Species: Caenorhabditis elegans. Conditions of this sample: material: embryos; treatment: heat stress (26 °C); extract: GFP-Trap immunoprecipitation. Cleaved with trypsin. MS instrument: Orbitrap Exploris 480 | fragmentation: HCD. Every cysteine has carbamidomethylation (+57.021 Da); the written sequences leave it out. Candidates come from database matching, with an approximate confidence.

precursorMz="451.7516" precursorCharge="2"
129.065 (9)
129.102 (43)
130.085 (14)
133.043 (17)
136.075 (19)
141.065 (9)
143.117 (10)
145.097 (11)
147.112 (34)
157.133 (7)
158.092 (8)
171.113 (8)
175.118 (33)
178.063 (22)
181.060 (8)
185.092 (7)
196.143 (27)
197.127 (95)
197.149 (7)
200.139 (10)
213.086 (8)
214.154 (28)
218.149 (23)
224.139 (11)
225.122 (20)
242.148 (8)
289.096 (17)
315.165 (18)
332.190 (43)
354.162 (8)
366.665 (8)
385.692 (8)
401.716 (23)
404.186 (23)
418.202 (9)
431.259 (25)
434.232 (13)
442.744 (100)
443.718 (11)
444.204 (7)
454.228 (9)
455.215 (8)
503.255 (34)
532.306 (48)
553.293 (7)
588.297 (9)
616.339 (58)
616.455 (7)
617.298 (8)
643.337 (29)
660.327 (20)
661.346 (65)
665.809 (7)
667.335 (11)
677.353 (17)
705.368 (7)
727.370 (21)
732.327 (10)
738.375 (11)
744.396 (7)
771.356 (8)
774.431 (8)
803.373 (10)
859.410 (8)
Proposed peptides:
1. QLETVNAK	0.99
Modifications: none
Formula: C38H67N11O14
Precursor error: +1.9 ppm
Matched intensity: 48%
Backbone bonds with an ion: 7 of 7
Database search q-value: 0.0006
Source protein: DNA repair protein rad-50 (rad-50, O44199)
Location: 758-765
Organism: Caenorhabditis elegans
Identified fragments: y1+ +K at 147.112; y2+ +A at 218.149; y3+ +N at 332.190; y4+ +V at 431.259; y5+ +T at 532.306; y6+ +E at 661.346; y7+ +L at 774.431; b2+ +QL at 242.148; y1-H2O+ at 129.102; y1-NH3+ at 130.085; y2-H2O+ at 200.139; y3-NH3+ at 315.165; y6-H2O+ at 643.337; b2-H2O+ at 224.139; b2-NH3+ at 225.122; b3-NH3+ at 354.162; b4-H2O+ at 454.228; b4-NH3+ at 455.215; b5-H2O+ at 553.293; b6-H2O+ at 667.335; b7-H2O+ at 738.375; a2+ at 214.154; prec-H2O++ at 442.744; ETVN internal at 444.204